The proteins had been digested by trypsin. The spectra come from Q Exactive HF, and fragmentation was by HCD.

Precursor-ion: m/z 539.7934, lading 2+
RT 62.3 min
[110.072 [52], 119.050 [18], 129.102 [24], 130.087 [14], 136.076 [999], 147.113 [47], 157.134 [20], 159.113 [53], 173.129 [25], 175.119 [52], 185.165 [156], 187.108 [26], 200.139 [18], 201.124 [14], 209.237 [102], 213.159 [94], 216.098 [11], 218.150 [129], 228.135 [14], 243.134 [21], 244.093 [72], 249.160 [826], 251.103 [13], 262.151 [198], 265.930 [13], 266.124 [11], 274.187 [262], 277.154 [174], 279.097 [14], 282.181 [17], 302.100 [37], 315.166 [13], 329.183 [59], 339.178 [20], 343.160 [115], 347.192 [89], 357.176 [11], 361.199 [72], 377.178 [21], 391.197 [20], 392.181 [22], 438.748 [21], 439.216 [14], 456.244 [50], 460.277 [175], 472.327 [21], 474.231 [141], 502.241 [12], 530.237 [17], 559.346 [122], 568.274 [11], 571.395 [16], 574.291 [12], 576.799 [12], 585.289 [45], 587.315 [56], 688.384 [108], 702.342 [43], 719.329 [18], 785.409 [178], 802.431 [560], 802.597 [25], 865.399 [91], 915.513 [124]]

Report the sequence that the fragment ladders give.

Neutral precursor mass: 1077.572 Da, from m/z 539.7934 at charge 2+.

y series from the C-terminal end, starting value H2O + H+ (19.018):
y1 147.113: +128.095 = K
y2 218.150: +71.037 = A
y3 347.192: +129.042 = E
y4 460.277: +113.085 = L/I
y5 559.346: +99.069 = V
y6 688.384: +129.038 = E
y7 802.431: +114.047 = N
y8 915.513: +113.082 = L/I
From the final y ion to the full peptide (MH+): 163.07 = Y

b ladder, starting at 1.007 for a proton, read from the N-terminus:
b2 277.154: +276.147 = maybe L/I + Y; order not shown
b3 391.197: +114.043 = N

Spectrum assigned to YLNEVLEAK (calc. 1077.571 Da). Note that the steps do not separate L from I.

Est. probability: 99%
Ions assigned: y1 = 147.11 | y2 = 218.15 | y3 = 347.19 | y4 = 460.28 | y5 = 559.35 | y6 = 688.38 | y7 = 802.43 | y8 = 915.51 | b2 = 277.15 | b3 = 391.20 | y1-H2O = 129.10 | y1-NH3 = 130.09 | y2-H2O = 200.14 | y2-NH3 = 201.12 | y3-H2O = 329.18 | y7-NH3 = 785.41 | a2 = 249.16 | VL-CO internal = 185.17 | VL internal = 213.16 | NE-CO internal = 216.10 | LN internal = 228.14 | LE internal = 243.13 | NE internal = 244.09 | NEV internal = 343.16 | LNE internal = 357.18 | LNEV internal = 456.24 | Imm-Y = 136.08